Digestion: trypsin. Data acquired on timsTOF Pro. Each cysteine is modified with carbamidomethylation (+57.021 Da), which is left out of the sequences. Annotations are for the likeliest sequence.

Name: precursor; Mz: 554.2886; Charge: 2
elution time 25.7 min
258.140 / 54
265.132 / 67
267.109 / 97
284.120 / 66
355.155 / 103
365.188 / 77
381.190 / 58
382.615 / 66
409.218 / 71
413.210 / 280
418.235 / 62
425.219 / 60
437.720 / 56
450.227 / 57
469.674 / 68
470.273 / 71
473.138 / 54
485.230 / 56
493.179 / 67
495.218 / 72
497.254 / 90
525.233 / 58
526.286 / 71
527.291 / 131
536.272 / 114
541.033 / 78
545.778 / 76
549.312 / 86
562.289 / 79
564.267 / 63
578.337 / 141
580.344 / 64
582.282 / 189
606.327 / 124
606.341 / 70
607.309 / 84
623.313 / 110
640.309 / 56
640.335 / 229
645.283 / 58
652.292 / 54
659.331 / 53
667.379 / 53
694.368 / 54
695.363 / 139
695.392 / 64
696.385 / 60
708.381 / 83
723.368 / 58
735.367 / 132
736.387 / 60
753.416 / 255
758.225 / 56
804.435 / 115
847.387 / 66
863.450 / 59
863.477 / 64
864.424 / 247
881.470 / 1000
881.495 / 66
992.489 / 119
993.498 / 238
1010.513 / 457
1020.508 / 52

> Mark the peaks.
881.470 (y8), 1010.513 (y9), 413.210 (y3), 753.416 (y6), 993.498 (y9-NH3), 640.335 (y5), 582.282 (b6), 695.363 (b7), 623.313 (y5-NH3), 355.155 (b4), 365.188 (internal-NIH), 545.778 (p-NH3++), 526.286 (y4), 284.120 (b3), 564.267 (b6-H2O), 736.387 (y6-NH3), 450.227 (b5-H2O), 258.140 (y2-H2O)

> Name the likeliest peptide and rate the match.
PEGALNIHEK (99%)

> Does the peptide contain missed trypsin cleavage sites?
Missed cleavages: none.

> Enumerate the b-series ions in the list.
b3, b4, b6 and b7.